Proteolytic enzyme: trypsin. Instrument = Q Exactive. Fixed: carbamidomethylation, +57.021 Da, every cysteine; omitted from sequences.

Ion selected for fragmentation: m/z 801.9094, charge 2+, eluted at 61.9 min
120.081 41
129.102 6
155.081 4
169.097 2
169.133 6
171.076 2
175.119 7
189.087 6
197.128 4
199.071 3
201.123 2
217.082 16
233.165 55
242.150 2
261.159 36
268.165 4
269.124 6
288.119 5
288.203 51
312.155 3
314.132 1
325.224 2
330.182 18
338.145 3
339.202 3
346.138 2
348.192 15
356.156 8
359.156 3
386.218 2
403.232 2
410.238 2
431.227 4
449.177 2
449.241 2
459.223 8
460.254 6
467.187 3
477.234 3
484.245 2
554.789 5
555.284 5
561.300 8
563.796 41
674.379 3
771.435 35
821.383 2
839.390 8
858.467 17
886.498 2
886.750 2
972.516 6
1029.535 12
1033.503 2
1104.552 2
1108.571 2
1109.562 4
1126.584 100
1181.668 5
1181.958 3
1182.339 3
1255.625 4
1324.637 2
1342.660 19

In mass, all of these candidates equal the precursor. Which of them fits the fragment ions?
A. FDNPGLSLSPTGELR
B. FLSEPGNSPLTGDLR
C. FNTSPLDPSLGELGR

The answer is B.

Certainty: 0.99
Labelled peaks: y11 (1126.584); a2 (233.165); y2 (288.203); imm(F) (120.081); y11 2+ (563.796); b2 (261.159); y7 (771.435); y13 (1342.660); b3-H2O (330.182); y8 (858.467); internal-SE (217.082); b3 (348.192); y10 (1029.535); internal-PGNS (356.156); b4-H2O (459.223); y5 (561.300); y1 (175.119); y4 (460.254); internal-PGN (269.124); y9 (972.516); internal-SE-CO (189.087); y11-NH3 2+ (555.284); y11-H2O 2+ (554.789); y12 (1255.625); internal-PG (155.081); y11-NH3 (1109.562); b4 (477.234); internal-SE-H2O (199.071); y6 (674.379); y11-H2O (1108.571); a4 (449.241); y7 2+ (386.218); y13-H2O (1324.637); internal-LS (201.123); y3 (403.232)